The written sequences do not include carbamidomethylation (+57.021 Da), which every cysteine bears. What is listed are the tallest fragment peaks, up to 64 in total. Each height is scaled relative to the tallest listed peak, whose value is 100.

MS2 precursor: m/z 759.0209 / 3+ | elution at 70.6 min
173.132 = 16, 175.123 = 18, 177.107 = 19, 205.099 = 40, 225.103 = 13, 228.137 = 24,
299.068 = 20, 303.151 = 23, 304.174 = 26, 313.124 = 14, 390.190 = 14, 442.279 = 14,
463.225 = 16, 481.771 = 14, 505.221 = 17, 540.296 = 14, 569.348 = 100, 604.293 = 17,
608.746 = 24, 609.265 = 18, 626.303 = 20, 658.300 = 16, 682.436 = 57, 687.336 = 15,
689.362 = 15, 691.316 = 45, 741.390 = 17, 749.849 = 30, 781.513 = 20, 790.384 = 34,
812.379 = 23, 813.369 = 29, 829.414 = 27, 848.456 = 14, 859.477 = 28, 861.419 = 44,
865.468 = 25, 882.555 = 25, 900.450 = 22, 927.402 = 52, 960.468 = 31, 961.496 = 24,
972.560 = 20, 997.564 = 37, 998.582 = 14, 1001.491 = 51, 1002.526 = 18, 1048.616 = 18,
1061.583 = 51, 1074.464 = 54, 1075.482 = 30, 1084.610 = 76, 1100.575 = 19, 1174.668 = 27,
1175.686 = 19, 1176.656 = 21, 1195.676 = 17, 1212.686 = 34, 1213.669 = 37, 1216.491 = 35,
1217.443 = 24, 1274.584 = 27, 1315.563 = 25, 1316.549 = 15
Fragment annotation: y2 303.151, y3 390.190, y4 505.221, y5 604.293, y6 691.316, y7 790.384, y8 861.419, y9 960.468, b7 813.369, b8 927.402, b10 1216.491, b10^2 608.746, b11 1315.563
Candidate peptides:
- ANEFHDVNCEVVAVSVDSHF (prob. 90%)
PTMs: only the fixed ones
Molecular formula: C98H143N27O34S
Monoisotopic mass: 2274.0011 Da
Precursor mass error: +17.4 ppm
Bond coverage: 11 of 19
From protein: Thioredoxin-dependent peroxide reductase, mitochondrial (PRDX3, P30048)
Residues: 119-138
Protein's organism: Homo sapiens
Termini: one end was not made by the enzyme
Residues whose order the peaks leave open: A1-V7, C9-E10, H19-F20

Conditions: Origin (species): Homo sapiens. Sample conditions: strain: HK-2; material: cells. Proteins were digested with trypsin. Fragmentation by HCD; spectra measured on Q Exactive.